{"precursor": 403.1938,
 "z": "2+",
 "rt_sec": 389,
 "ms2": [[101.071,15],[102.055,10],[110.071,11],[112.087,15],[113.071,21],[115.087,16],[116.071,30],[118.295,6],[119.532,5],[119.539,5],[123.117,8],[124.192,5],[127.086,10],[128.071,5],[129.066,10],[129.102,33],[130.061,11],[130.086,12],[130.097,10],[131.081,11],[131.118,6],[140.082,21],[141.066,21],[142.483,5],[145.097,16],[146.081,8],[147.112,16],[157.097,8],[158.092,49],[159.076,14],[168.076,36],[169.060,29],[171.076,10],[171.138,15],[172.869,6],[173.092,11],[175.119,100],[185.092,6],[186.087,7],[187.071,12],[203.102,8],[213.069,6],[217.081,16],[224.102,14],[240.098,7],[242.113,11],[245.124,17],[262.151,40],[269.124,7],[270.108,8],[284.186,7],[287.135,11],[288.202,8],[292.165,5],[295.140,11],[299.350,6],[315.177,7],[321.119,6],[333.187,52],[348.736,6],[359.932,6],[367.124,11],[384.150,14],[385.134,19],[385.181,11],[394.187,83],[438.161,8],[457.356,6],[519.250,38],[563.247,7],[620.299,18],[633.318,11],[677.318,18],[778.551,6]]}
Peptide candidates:
  QGTDAASR (prob. 99%)
Modified residues: none
Formula: C30H52N12O14
Calculated monoisotopic mass: 804.3726 Da
Precursor error: +0.6 ppm
Matched intensity: 57%
Backbone bonds with an ion: 6 of 7
From protein: Bm14711 (bma-unc-60, A0A0J9XNC8)
Protein positions: 92-99
Protein's organism: Brugia malayi
Precursor neutral mass: 804.373 Da
Stretches of unproven order: D4-A5
Explained peaks: 175.119: y1 +R, 262.151: y2 +S, 333.187: y3 +A, 519.250: y5 +DA, 620.299: y6 +T, 677.318: y7 +G, 186.087: b2 +QG, 287.135: b3 +T, 245.124: y2-NH3, 315.177: y3-H2O, 168.076: b2-H2O, 169.060: b2-NH3, 269.124: b3-H2O, 270.108: b3-NH3, 384.150: b4-H2O, 385.134: b4-NH3, 101.071: a1, 158.092: a2, 394.187: parent-H2O²⁺, 131.081: int. GT-CO, 141.066: int. GT-H2O, 159.076: int. GT, 187.071: int. DA, 217.081: int. TD, 112.087: Imm-R-NH3

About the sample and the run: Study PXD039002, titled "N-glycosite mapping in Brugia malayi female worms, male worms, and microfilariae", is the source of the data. The analysed material came from Brugia malayi. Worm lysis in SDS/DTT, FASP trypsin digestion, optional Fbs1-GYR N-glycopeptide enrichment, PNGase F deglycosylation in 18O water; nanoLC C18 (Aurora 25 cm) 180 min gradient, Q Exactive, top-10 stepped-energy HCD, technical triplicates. Conditions of this sample: material: microfilariae; time: microfilariae; treatment: PNGase F deglycosylation in 18O water; extract: total tryptic peptides (no enrichment). The protease used was trypsin. Fragment spectra were generated by HCD and measured on Q Exactive.